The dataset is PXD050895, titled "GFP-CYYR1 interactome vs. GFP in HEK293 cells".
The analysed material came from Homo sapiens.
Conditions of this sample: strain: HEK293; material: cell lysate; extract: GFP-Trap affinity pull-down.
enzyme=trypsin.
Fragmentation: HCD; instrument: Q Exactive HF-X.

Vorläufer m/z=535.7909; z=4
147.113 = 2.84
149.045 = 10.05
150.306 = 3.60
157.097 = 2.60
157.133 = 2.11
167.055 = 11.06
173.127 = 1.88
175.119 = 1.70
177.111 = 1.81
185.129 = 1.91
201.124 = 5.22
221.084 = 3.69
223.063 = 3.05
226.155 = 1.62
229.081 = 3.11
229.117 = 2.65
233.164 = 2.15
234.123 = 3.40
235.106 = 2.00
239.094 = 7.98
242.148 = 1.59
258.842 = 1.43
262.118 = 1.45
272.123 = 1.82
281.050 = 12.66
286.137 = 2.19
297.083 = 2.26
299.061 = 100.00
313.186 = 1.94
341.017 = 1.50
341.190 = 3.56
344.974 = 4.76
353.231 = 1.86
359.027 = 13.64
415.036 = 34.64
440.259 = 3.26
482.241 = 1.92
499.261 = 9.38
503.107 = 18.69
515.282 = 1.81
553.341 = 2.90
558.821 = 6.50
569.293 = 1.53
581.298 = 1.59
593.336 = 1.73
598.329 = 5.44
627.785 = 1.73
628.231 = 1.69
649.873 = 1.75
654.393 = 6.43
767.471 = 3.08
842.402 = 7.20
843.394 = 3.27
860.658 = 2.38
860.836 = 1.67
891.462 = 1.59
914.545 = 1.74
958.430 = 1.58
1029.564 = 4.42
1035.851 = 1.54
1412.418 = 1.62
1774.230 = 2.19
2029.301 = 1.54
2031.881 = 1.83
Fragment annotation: b4 at 499.261, b7 at 842.402, y6 at 654.393, b5 at 598.329, y9 at 1029.564, y3 at 341.190, y4 at 440.259, y7 at 767.471, y5 at 553.341, y1 at 147.113, b4-NH3 at 482.241, y9²⁺ at 515.282, y12²⁺ at 649.873, y8 at 914.545, y11²⁺ at 593.336, b16-H2O²⁺ at 891.462, b5-NH3 at 581.298
Assignment: QRVDVEDLGVDFLTIVGHK
How sure: 99%
Modified residues: none | Chemical formula: C95H154N26O30 | Monoisotopic mass: 2139.1324 Da | Explained intensity: 17% | Cleavages seen: 12 of 18 | Protein's organism: Homo sapiens